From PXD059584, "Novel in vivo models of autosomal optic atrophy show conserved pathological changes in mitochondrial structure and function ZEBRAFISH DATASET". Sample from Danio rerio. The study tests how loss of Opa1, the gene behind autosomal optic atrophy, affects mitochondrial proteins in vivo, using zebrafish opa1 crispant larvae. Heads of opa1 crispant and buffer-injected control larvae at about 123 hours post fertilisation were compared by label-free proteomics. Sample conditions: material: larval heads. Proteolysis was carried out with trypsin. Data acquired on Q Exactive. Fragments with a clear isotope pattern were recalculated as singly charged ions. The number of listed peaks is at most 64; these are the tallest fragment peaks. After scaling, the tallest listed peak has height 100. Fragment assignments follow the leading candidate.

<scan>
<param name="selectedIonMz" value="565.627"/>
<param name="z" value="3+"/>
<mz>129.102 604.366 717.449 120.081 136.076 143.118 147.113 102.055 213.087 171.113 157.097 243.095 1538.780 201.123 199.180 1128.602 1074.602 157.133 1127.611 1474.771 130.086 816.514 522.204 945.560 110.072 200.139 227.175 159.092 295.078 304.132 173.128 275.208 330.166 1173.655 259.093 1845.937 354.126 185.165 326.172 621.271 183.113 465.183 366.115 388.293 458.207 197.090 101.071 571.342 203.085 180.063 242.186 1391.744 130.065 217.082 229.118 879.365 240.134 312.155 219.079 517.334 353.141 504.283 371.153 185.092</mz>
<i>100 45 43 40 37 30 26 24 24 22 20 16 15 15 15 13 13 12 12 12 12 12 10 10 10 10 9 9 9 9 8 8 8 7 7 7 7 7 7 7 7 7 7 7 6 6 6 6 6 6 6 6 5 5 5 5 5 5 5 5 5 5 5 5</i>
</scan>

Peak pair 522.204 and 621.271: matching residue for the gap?
The difference is 99.067, which corresponds to valine (V), residue mass 99.068.

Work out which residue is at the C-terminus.
K = lysine.

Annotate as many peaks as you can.
imm E at 102.055 | a2 at 129.102 | y1-NH3 at 130.086 | int AV-CO at 143.118 | y1 at 147.113 | b2 at 157.097 | int AV at 171.113 | int IS-CO at 173.128 | int IS-H2O at 183.113 | int IS at 201.123 | int SE at 217.082 | int M(ox)A at 219.079 | int VE at 229.118 | b3-CH4SO at 240.134 | int LK at 242.186 | int EE at 259.093 | y2 at 275.208 | int M(ox)M(ox) at 295.078 | b3 at 304.132 | int ISE-H2O at 312.155 | int ISE at 330.166 | int M(ox)M(ox)A at 366.115 | y3 at 388.293 | b5-CH4SO at 458.207 | int VM(ox)M(ox)A at 465.183 | y4 at 517.334 | b5 at 522.204 | y5 at 604.366 | b6 at 621.271 | y6 at 717.449 | y7 at 816.514 | b8 at 879.365 | y8 at 945.560 | y9 at 1074.602 | y12 at 1391.744 | y13-CH4SO at 1474.771 | y13 at 1538.780

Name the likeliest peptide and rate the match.
GVM(ox)M(ox)AVEEVISELKK [99%]

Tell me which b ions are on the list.
b2, b3, b5, b6 and b8.

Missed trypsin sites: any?
It contains 1, located after K14.